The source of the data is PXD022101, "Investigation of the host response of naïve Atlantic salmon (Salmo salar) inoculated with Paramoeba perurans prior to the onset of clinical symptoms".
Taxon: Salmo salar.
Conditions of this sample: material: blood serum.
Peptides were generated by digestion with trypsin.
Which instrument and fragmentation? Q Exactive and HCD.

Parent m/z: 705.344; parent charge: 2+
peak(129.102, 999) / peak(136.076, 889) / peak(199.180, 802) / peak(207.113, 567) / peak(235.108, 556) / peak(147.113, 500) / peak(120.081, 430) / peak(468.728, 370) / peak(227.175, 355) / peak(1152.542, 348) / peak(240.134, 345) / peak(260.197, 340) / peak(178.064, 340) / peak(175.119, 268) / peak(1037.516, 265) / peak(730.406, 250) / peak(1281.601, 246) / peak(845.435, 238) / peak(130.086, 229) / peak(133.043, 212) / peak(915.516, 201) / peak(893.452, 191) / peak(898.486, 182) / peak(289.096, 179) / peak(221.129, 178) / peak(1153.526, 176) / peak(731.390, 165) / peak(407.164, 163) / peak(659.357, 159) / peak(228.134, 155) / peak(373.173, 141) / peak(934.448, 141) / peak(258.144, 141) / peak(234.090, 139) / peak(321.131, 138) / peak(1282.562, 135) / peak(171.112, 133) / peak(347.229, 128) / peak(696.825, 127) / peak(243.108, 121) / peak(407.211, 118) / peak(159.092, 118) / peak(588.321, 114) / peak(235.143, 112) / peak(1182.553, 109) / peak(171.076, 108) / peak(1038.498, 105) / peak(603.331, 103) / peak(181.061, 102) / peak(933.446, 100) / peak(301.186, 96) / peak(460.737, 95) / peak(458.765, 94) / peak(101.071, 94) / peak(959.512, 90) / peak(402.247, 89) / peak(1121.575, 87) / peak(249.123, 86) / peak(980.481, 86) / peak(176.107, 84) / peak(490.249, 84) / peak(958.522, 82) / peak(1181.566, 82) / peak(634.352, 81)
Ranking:
- KEDGSYAAWVQR | 99%
Chemical formula: C62H92N18O20
Monoisotopic mass: 1408.6735 Da
Cleavages seen: 10 of 11
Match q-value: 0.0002
Neutral mass: 1408.673 Da
Matched peaks:
peak(129.102, 999) <?> / peak(136.076, 889) <imm Y> / peak(199.180, 802) <?> / peak(207.113, 567) <?> / peak(235.108, 556) <?> / peak(147.113, 500) <?> / peak(120.081, 430) <?> / peak(468.728, 370) <?> / peak(227.175, 355) <?> / peak(1152.542, 348) <y10> / peak(240.134, 345) <b2-H2O> / peak(260.197, 340) <?> / peak(178.064, 340) <?> / peak(175.119, 268) <y1> / peak(1037.516, 265) <y9> / peak(730.406, 250) <y6> / peak(1281.601, 246) <y11> / peak(845.435, 238) <?> / peak(130.086, 229) <?> / peak(133.043, 212) <?> / peak(915.516, 201) <?> / peak(893.452, 191) <y7> / peak(898.486, 182) <?> / peak(289.096, 179) <?> / peak(221.129, 178) <?> / peak(1153.526, 176) <?> / peak(731.390, 165) <?> / peak(407.164, 163) <?> / peak(659.357, 159) <y5> / peak(228.134, 155) <?> / peak(373.173, 141) <b3> / peak(934.448, 141) <?> / peak(258.144, 141) <b2> / peak(234.090, 139) <?> / peak(321.131, 138) <?> / peak(1282.562, 135) <?> / peak(171.112, 133) <?> / peak(347.229, 128) <?> / peak(696.825, 127) <p-NH3^2+> / peak(243.108, 121) <?> / peak(407.211, 118) <?> / peak(159.092, 118) <imm W> / peak(588.321, 114) <y4> / peak(235.143, 112) <?> / peak(1182.553, 109) <?> / peak(171.076, 108) <?> / peak(1038.498, 105) <?> / peak(603.331, 103) <?> / peak(181.061, 102) <?> / peak(933.446, 100) <?> / peak(301.186, 96) <?> / peak(460.737, 95) <?> / peak(458.765, 94) <?> / peak(101.071, 94) <imm Q> / peak(959.512, 90) <?> / peak(402.247, 89) <y3> / peak(1121.575, 87) <?> / peak(249.123, 86) <?> / peak(980.481, 86) <y8> / peak(176.107, 84) <?> / peak(490.249, 84) <?> / peak(958.522, 82) <?> / peak(1181.566, 82) <?> / peak(634.352, 81) <?>